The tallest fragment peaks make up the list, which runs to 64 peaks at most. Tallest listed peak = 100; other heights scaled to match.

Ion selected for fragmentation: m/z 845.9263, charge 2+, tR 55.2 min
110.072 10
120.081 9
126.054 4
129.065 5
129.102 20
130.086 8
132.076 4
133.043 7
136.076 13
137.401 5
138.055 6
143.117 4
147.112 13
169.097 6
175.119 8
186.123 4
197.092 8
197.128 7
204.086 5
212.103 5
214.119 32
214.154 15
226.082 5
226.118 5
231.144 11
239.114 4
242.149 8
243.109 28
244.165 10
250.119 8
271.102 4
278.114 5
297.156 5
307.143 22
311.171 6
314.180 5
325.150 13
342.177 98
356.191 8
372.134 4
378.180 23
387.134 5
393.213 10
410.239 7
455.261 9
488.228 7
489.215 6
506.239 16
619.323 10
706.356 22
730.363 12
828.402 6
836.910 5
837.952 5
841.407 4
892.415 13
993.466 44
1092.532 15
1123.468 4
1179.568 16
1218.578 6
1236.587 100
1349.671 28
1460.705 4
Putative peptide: VNQIGSVTE[Carbamidomethyl]SLQAC[Carbamidomethyl]K
ID confidence: 0.75
Next best: VNQIGSVTE[Carbamidomethyl]SIQAC[Carbamidomethyl]K 0.15
I/L variants: identical fragment masses.
Neutral mass: 1689.838 Da
Marked peaks for the leading candidate: {"y11+": 1236.587, "b3+": 342.177, "y8+": 993.466, "b2+": 214.119, "internal-NQ": 243.109, "y12+": 1349.671, "y3+": 378.180, "y6+": 706.356, "y2+": 307.143, "y1-H2O+": 129.102, "y10+": 1179.568, "y4+": 506.239, "internal-QI-CO": 214.154, "y9+": 1092.532, "y7+": 892.415, "b3-NH3+": 325.150, "y1+": 147.112, "y13-H2O++": 730.363, "y5+": 619.323, "b4+": 455.261, "internal-QI": 242.149, "y1-NH3+": 130.086, "internal-NQI": 356.191, "b2-NH3+": 197.092, "y8-H2O++": 488.228, "immonium C(cam)": 133.043, "y11-H2O+": 1218.578, "y4-NH3+": 489.215, "a3+": 314.180, "a2+": 186.123, "y13-NH3+": 1460.705}

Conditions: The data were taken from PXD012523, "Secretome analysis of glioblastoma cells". The sample was taken from Homo sapiens. The study asks which proteins glioblastoma cells secrete under hypoxia in a PERK-dependent way. Conditioned serum-free media from LN308 cells were collected after 72 h under hypoxia or normoxia, with or without the PERK inhibitor GSK2606414, and analysed by label-free shotgun proteomics. Sample conditions: strain: LN308 glioblastoma cell line; material: conditioned medium (secretome); medium: serum-free DMEM; extract: ethanol-precipitated proteins, tryptic digest. The enzyme used for digestion was trypsin. Fragmentation by HCD; spectra measured on Q Exactive.